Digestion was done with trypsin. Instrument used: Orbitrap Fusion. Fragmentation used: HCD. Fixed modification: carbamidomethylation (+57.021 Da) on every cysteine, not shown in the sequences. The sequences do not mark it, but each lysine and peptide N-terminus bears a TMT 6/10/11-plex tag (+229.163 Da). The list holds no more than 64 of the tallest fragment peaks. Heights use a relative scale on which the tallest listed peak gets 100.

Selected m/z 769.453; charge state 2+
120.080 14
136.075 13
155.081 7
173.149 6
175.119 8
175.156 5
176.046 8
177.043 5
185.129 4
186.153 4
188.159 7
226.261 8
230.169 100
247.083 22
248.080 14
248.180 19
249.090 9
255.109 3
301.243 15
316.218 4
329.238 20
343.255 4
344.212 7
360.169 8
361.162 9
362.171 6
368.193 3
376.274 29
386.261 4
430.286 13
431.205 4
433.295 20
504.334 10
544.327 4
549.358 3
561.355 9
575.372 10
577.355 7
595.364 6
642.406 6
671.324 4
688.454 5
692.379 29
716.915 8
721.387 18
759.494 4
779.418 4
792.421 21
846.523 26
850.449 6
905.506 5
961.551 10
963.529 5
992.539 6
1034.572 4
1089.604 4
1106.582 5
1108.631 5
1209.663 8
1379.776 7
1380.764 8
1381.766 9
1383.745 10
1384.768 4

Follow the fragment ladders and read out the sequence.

The precursor sits at m/z 769.453 with charge 2+, so the neutral mass is 1536.891 Da.

y series, read from the C-terminus, beginning at water plus a proton (19.018):
y1 376.274: +357.256 = K(+229.16)
y2 504.334: +128.060 = Q
y3 575.372: +71.038 = A
y4 688.454: +113.082 = L/I
y5 759.494: +71.040 = A
y6 846.523: +87.029 = S
y7 961.551: +115.028 = a gap consistent with D
y8 1108.631: +147.080 = F
y9 1209.663: +101.032 = T
Intact peptide (MH+) less the final y ion: 328.24 = V with the terminal +229.16

b ions, from the N-terminus, starting at a proton (1.007):
b1 329.238: +328.231 = V with the terminal +229.16
b2 430.286: +101.048 = T
b3 577.355: +147.069 = F
b4 692.379: +115.024 = a gap consistent with D
b5 779.418: +87.039 = S
b6 850.449: +71.031 = A
b7 963.529: +113.080 = L/I
b8 1034.572: +71.043 = A
Delta mass, final b ion to full peptide (MH+ minus water): 485.32 = maybe K(+229.16) + Q; order not shown

That gives VTF<115.024>SALAQK; these steps do not settle the rest. Each L may be isoleucine.

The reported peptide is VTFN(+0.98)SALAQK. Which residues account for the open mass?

N(+0.98) weighs 115.027, for the gap of 115.024.
Its calculated mass is 1536.892 Da, and the precursor gives 1536.891.

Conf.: 0.99
Peak annotations:
F immonium 120.08
cleaved tag 230.17
a1 301.24
b1 329.24
y1 376.27
b2 430.29
y2 504.33
a3 549.36
y3 575.37
b3 577.36
y4 688.45
b4 692.38
y5 759.49
b5 779.42
y6 846.52
b6 850.45
y7 961.55
b7 963.53
b8 1034.57
y8 1108.63
y9 1209.66